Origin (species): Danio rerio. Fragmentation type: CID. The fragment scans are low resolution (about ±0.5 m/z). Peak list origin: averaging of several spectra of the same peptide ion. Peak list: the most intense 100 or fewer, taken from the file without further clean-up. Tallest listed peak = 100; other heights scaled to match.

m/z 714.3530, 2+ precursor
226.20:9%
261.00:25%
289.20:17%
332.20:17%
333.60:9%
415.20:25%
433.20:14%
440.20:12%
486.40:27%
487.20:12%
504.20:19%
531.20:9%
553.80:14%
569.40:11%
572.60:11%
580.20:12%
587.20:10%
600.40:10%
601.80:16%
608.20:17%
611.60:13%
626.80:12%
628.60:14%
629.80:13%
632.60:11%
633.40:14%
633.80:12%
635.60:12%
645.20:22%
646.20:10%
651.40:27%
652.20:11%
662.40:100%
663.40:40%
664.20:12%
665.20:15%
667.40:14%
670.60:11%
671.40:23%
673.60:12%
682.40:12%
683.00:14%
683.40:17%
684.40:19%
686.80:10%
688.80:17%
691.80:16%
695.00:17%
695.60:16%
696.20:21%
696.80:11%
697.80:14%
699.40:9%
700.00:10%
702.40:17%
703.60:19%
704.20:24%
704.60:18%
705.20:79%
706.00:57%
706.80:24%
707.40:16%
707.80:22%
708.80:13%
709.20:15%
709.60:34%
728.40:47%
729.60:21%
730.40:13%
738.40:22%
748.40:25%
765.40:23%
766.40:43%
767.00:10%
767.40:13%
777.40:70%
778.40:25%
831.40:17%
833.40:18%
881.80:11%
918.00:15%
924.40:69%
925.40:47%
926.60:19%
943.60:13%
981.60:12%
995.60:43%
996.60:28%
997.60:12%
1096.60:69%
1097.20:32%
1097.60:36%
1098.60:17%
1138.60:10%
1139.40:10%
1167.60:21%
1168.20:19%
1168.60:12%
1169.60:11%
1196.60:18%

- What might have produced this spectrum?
  M[Oxidation]LATAFDPYLGGR
P(correct): 99%
Could also be: nothing close

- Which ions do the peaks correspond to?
  y_6 662.40
p-18^2 705.20
y_7 777.40
y_8 924.40
y_10 1096.60
y_8 iso1 925.40
y_9 995.60
b_7 766.40
y_6 iso1 663.40
y_9 iso1 996.60
b_6 651.40
b_7-18 748.40
b_4-18 415.20
y_7 iso1 778.40
y_11 1167.60
b_5 504.20
b_11 1196.60
b_3 332.20
y_3 289.20
b_4 433.20

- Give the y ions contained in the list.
  y3, y6, y7, y8, y9, y10 and y11.

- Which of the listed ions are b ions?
  b3, b4, b5, b6, b7 and b11.

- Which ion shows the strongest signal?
  The signal at m/z 662.40 corresponds to y_6, namely the last 6 residues (PYLGGR), charge 1+.

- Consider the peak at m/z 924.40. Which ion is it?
  At m/z 924.40: y_8, corresponding to the last 8 residues (FDPYLGGR), charge 1+.